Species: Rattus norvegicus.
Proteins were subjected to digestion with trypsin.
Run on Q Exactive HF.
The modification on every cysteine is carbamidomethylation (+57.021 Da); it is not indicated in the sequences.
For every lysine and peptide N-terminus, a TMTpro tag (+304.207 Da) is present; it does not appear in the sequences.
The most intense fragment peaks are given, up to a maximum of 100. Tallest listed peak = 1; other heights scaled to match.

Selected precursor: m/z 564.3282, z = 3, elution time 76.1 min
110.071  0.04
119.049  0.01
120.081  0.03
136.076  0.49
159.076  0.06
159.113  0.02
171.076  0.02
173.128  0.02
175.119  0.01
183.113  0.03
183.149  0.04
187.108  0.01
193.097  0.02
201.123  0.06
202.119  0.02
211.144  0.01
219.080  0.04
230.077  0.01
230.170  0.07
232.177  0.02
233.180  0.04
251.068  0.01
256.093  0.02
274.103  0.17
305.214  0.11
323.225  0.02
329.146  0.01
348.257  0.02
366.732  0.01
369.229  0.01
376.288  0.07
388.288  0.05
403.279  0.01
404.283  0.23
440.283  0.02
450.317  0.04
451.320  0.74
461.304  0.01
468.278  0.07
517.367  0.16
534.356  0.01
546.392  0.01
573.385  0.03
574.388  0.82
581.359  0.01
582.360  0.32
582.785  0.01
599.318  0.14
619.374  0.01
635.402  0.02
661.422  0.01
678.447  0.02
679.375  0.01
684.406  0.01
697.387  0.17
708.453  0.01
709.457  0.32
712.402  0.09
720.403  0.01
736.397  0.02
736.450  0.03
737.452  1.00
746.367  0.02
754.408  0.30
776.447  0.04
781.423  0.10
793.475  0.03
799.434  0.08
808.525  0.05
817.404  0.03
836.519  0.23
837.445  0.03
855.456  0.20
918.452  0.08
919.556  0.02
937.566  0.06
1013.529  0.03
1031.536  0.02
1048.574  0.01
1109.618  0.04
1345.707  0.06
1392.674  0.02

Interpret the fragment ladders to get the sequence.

With a charge of 3+, the precursor at m/z 564.3282 amounts to 1689.963 Da as a neutral molecule.

With water plus a proton (19.018) as the starting point, the y ladder from the C-terminus reads:
y1 451.320: +432.302 = K(+304.21)
y2 582.360: +131.040 = M
y3 697.387: +115.027 = D
y4 754.408: +57.021 = G
y5 855.456: +101.048 = T
MH+ - last y ion: 835.51 = an unassigned stretch

b ions in order from the N-terminus, measured from a proton (1.007):
b1 404.283: +403.276 = V with the terminal +304.21
b2 517.367: +113.084 = L/I
b3 574.388: +57.021 = G
b4 737.452: +163.064 = Y
b5 836.519: +99.067 = V
b6 937.566: +101.047 = T
b8 1109.618: +172.052 = a gap that may be D + G (this step gives no order)
Subtract the last b ion from the whole peptide (MH+, less water): 563.34 = a gap that may be K(+304.21) + M (this step gives no order)

The peptide in the match is VLGYVTGDMK, at 1689.962 Da by calculation. The steps do not tell L from I, so the letters chosen there are not shown by the ladders.

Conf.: firm
Fragment annotation: 737.45 b4+; 574.39 b3+; 451.32 y1+; 136.08 imm Y; 709.46 a4+; 582.36 y2+; 754.41 y4+; 404.28 b1+; 836.52 b5+; 855.46 y5+; 274.10 TGD internal; 697.39 y3+; 517.37 b2+; 305.21 cleaved tag; 376.29 a1+; 159.08 TG internal; 937.57 b6+; 201.12 VT internal; 808.53 a5+; 1109.62 b8+; 183.11 VT-H2O internal; 837.45 y5-H2O+; 736.40 y4-H2O+; 173.13 VT-CO internal; 919.56 b6-H2O+; 256.09 TGD-H2O internal; 546.39 a3+; 679.38 y3-H2O+